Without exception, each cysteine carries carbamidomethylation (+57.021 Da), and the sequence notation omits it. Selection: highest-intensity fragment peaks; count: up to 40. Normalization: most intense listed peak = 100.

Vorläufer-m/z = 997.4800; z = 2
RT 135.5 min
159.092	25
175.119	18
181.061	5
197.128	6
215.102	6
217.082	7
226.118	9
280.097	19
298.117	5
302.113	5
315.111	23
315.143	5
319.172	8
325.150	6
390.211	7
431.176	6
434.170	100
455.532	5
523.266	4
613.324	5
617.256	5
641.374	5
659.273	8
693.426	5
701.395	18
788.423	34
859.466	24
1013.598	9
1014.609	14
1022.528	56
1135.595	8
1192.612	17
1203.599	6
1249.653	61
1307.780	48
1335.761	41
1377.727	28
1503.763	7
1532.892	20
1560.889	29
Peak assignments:
- 159.092: imm W
- 175.119: y1
- 215.102: b2
- 217.082: int(DT)
- 302.113: int(DW)
- 315.143: int(WQ)
- 319.172: y3
- 390.211: y4
- 431.176: b4
- 617.256: b5
- 701.395: y7
- 788.423: y8
- 859.466: y9
- 1022.528: y10
- 1135.595: y11
- 1249.653: y13
- 1377.727: y14
Assignment: VDTDWQGGIYASPTIAGSR (0.99)
Modified residues: none | Calculated mass: 1992.9541 Da | Mass error: -4.3 ppm | Intensity explained: 45% | Bonds covered: 12 of 18 | Protein match: Sphingosine-1-phosphate lyase 1 (SGPL1, O95470) | Species: Homo sapiens | Precursor neutral mass: 1992.945 Da

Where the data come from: The sample is from Homo sapiens. Conditions of this sample: material: colon mucosa biopsy (sigmoid); clinical group: ulcerative colitis (non-inflamed tissue); method: nanoLC C18, Q Exactive Plus, positive DDA, label-free. Fragmentation | HCD.